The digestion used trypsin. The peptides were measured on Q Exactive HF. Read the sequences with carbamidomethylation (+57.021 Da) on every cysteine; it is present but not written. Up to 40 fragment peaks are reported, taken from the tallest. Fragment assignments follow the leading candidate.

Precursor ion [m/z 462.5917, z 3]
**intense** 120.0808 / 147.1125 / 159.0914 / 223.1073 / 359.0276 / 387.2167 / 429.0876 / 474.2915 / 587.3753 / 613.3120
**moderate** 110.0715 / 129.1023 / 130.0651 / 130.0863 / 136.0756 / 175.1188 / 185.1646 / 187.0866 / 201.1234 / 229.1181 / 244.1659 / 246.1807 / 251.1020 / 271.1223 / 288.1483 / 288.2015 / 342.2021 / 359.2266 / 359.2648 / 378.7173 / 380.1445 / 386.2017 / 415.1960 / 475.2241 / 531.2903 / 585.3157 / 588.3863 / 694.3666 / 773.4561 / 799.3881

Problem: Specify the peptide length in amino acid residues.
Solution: It contains 11 residues.

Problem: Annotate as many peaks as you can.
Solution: 147.11 = y(1) +K | 246.18 = y(2) +V | 359.26 = y(3) +I | 474.29 = y(4) +D | 587.38 = y(5) +I | 773.46 = y(6) +W | 288.15 = b(2) +MR | 387.22 = b(3) +V | 613.31 = b(5) +PE | 799.39 = b(6) +W | 129.10 = y(1)-H2O | 130.09 = y(1)-NH3 | 378.72 = y(6)-NH3^2+ | 271.12 = b(2)-NH3 | 585.32 = a(5) | 201.12 = int(ID-CO) | 229.12 = int(ID) | 342.20 = int(IDI) | 415.20 = int(WID) | 159.09 = immonium W

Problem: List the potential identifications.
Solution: MRVPEWIDIVK (0.99)

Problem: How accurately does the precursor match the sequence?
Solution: The error is -0.3 ppm, given a calculated m/z of 462.5918.

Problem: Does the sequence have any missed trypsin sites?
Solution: Uncut after R2; total 1.

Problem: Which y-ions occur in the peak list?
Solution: y1, y2, y3, y4, y5 and y6.

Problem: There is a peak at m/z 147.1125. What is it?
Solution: For m/z 147.1125, the assignment is y(1): the last residue (K), charge 1+.